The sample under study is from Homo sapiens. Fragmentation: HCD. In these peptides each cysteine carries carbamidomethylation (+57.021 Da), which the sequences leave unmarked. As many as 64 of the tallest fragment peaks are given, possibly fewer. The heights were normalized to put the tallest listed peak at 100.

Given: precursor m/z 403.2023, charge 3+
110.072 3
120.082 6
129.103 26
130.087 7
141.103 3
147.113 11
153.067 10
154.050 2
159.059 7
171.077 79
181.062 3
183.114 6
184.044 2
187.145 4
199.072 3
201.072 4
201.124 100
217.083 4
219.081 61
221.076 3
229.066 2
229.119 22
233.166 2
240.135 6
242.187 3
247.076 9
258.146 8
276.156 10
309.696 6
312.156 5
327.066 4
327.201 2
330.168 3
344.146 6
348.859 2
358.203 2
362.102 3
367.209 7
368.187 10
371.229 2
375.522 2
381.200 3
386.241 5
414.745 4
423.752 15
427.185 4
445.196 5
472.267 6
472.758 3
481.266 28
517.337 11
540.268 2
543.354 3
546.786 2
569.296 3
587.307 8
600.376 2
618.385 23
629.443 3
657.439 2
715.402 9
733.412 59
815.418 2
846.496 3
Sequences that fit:
#1 N[Deamidated]MDLDTIKEK (99%)
Mods: deamidation on N1 | Theoretical neutral mass: 1206.5802 Da | Share of listed intensity explained: 70% | Cleavages seen: 8 of 9 | Source protein: Complexin-4 (CPLX4, Q7Z7G2) | Protein positions: 132-141 | Taxon: Homo sapiens | Residues the ladder does not order: I7-K8
Assignments:
129.10	y1-H2O
130.09	y1-NH3
147.11	y1
199.07	internal DT-H2O
201.12	internal DL-CO
217.08	internal DT
219.08	a2
229.07	b2-H2O
229.12	internal DL
242.19	internal IK
247.08	b2
258.15	y2-H2O
276.16	y2
309.70	y5++
312.16	internal LDT-H2O
330.17	internal LDT
344.15	internal DLD
358.20	y6-H2O++
362.10	b3
367.21	y6++
371.23	internal IKE
386.24	y3-H2O
414.75	y7-H2O++
423.75	y7++
445.20	internal DLDT
481.27	y8++
517.34	y4
546.79	y9++
600.38	y5-H2O
618.39	y5
715.40	y6-H2O
733.41	y6
846.50	y7